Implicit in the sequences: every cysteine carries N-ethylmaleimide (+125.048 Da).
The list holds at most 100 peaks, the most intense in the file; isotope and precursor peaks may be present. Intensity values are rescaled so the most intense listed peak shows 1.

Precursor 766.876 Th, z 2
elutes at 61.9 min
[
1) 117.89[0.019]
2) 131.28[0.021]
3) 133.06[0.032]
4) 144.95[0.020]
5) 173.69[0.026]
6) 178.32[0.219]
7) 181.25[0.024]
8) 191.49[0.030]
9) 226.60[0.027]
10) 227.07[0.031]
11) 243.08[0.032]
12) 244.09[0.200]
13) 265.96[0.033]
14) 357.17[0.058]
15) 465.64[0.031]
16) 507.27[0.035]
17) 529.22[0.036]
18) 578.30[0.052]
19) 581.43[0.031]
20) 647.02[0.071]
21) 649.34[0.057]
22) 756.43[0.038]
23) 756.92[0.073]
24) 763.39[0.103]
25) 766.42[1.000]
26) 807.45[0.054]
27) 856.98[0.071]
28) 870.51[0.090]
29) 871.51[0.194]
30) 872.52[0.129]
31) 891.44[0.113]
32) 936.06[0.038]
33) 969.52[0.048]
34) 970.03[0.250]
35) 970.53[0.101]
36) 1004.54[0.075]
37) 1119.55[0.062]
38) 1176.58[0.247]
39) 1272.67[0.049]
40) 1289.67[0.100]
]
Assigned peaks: 507.27 (y4); 578.30 (y5); 649.34 (y6); 763.39 (y7); 891.44 (y8); 1004.54 (y9); 1119.55 (y10); 1176.58 (y11); 1289.67 (y12); 244.09 (b2); 357.17 (b3); 529.22 (b5); 227.07 (b2-NH3)
Proposed sequence: DQLGDLQNAANFAR
Est. probability: 99%
Modified residues: none | Formula: C64H101N21O23 | Share of listed intensity explained: 30% | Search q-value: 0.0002 | Taxon: Rhodotorula toruloides

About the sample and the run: The study covers Yarrowia lipolytica and Rhodotorula toruloides. Recorded for this sample: strain: IFO0880; material: cells; method: label-free data-dependent acquisition, Orbitrap Fusion Lumos. Proteolysis: trypsin. The peptide ions were fragmented by HCD.